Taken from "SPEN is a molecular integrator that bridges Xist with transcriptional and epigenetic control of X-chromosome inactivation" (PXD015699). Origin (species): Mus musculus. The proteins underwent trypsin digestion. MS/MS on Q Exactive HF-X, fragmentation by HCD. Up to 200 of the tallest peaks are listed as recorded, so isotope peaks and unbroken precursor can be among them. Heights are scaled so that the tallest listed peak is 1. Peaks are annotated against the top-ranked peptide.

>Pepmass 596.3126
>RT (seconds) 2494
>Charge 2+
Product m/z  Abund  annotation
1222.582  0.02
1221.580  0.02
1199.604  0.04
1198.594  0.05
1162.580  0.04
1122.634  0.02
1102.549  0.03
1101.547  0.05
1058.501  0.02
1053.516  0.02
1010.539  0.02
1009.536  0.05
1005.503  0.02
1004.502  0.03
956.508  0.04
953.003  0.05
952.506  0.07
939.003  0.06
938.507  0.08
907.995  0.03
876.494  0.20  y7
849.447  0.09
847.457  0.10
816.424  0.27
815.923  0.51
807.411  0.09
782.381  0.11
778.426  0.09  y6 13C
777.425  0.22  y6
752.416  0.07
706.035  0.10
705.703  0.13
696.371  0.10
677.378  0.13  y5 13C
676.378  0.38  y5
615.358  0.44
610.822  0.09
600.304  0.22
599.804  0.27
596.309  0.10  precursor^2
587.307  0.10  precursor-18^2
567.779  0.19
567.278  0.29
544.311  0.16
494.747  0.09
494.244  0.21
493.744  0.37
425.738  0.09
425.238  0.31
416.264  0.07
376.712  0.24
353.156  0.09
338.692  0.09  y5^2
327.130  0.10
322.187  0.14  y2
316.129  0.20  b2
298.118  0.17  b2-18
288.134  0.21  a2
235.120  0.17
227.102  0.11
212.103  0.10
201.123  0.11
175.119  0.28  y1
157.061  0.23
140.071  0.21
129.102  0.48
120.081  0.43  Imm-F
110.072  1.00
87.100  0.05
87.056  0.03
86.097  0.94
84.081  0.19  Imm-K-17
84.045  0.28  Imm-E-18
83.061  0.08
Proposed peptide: EWVTPKEFR [0.99]
PTMs: none
Chemical formula: C56H82N14O15
Backbone bonds with an ion: 5 of 8
Protein's organism: Mus musculus
Measured neutral mass: 1190.611 Da
Stretches of unproven order: E1-W2, P5-E7